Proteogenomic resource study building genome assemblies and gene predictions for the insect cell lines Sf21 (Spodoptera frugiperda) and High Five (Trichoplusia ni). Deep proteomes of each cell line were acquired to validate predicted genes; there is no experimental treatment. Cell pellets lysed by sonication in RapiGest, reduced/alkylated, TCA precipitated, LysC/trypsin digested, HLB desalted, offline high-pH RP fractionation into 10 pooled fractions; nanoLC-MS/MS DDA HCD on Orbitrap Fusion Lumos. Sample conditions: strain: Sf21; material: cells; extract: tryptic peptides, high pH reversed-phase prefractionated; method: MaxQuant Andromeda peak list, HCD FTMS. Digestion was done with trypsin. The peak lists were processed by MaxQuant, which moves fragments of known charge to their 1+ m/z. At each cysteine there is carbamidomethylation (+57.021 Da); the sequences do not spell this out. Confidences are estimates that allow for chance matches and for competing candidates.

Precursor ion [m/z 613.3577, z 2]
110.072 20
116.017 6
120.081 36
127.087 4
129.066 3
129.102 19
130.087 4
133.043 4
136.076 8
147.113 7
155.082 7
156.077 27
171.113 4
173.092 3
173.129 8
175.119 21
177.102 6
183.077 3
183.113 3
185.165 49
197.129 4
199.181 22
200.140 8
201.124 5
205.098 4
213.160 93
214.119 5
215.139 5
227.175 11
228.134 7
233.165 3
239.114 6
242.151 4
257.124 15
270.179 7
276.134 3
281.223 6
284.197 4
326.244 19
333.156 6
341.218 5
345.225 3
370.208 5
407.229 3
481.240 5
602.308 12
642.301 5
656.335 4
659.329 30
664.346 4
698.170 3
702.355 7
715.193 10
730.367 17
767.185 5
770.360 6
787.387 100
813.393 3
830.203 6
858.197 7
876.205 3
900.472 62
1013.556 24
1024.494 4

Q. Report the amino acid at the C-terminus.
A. Arginine, i.e. R.

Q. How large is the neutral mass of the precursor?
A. By the relation M = (m/z − 1.00728) × 2, M is 1224.701 Da.

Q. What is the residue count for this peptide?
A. 12 residues.

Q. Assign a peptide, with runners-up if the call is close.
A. VLIIGAGPCGLR (99%)

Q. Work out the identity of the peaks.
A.
y1+	175.119
y3+	345.225
y5+	602.308
y6+	659.329
y7+	730.367
y8+	787.387
y9+	900.472
y10+	1013.556
b2+	213.160
b3+	326.244
y6-NH3+	642.301
y8-NH3+	770.360
a2+	185.165
int GP-CO	127.087
int GA	129.066
int GP	155.082
int IG	171.113
int LI-CO	199.181
int LI	227.175
int IGA	242.151
int IIG	284.197
imm. C(cam)	133.043